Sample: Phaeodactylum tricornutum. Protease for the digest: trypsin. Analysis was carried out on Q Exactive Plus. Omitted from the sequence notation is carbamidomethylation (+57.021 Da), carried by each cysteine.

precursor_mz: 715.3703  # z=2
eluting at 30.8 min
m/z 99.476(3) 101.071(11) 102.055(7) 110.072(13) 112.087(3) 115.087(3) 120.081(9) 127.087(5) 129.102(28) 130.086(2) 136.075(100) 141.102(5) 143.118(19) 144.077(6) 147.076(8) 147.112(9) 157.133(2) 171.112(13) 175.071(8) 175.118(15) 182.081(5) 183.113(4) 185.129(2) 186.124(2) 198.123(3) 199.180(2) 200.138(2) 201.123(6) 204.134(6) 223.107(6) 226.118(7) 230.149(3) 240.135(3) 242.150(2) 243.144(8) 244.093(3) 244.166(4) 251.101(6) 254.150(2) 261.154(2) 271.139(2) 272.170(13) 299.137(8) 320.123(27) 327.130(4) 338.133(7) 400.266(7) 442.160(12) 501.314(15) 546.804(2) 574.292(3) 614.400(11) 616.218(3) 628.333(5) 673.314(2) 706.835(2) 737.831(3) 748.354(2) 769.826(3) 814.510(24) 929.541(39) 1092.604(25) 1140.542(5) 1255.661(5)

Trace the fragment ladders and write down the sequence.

Precursor m/z = 715.3703, charge = 2+, neutral mass = 1428.726 Da.

y ladder (C-terminus first), start = water + proton (19.018):
y1 175.118: +156.100 = R
y2 272.170: +97.052 = P
y3 400.266: +128.096 = K
y4 501.314: +101.048 = T
y5 614.400: +113.086 = L/I
y7 814.510: +200.110 = a gap, perhaps L/I + S, or T + V
y8 929.541: +115.031 = D
y9 1092.604: +163.063 = Y
y10 1255.661: +163.057 = Y
Spacing between the final y ion and MH+: 174.07 = a mass that would fit S + S

The b ladder begins at 1.007 (a proton) and is read from the N-terminus:
b2 175.071: +174.064 = a mass that would fit S + S
b3 338.133: +163.062 = Y
b5 616.218: +278.085 = a gap, perhaps D + Y, or M + M(+15.99)

From these steps alone: <gap 174.064>YYD<gap 200.110>LTKPR. Mass does not tell L from I, so L stands for either.

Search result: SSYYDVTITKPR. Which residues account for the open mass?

- SS: calculated 174.064, observed 174.064
- VT: calculated 200.116, observed 200.110
The peptide's calculated mass is 1428.725 Da.

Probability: 99%
Marked peaks: imm. R-17 112.087; imm. Y 136.075; a2 147.076; b2 175.071; y1 175.118; int(VT-18) 183.113; int(VT) 201.123; int(SY-28) 223.107; int(TK) 230.149; int(SY) 251.101; y2 272.170; b3-18 320.123; b3 338.133; y3 400.266; int(YYD) 442.160; y4 501.314; y9^2 546.804; y5 614.400; b5 616.218; y10^2 628.333; y7 814.510; y8 929.541; y9 1092.604; b10-18 1140.542; y10 1255.661